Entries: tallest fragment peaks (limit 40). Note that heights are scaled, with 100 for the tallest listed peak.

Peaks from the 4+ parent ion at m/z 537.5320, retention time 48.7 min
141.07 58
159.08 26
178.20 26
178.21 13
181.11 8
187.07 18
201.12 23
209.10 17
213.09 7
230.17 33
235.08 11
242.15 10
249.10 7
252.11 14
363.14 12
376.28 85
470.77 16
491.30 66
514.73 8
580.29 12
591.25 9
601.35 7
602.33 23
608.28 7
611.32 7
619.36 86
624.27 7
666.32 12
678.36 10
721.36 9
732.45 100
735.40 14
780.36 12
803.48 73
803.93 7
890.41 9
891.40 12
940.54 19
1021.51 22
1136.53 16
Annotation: 376.28 is y1+ | 491.30 is y2+ | 619.36 is y3+ | 732.45 is y4+ | 803.48 is y5+ | 940.54 is y6+ | 470.77 is y6++ | 678.36 is y10++ | 187.07 is b2+ | 601.35 is y3-H2O+ | 602.33 is y3-NH3+ | 159.08 is a2+ | 181.11 is internal HA-CO | 209.10 is internal HA | 242.15 is internal LQ | 252.11 is internal NH | 230.17 is whole tag
Peptide: ADLQNHLDTAQHALQDK[TMT6plex] (99%)
Matched intensity: 66%; Order not shown by the fragments: A1-D2, L3-L7, D8-Q11

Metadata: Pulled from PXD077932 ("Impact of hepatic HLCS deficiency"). Taxonomy: Mus musculus. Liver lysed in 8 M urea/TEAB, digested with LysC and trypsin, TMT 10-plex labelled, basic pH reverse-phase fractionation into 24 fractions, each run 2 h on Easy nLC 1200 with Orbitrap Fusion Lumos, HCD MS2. Sample conditions: run type: fraction series; material: liver; genotype: Hlcs floxed; time: 24 h fasted; tmt mix: eGFP-injected control and iCre-injected Hlcs liver knockout; fraction: 19. The sample was digested using trypsin. These are HCD spectra acquired on Orbitrap Fusion Lumos.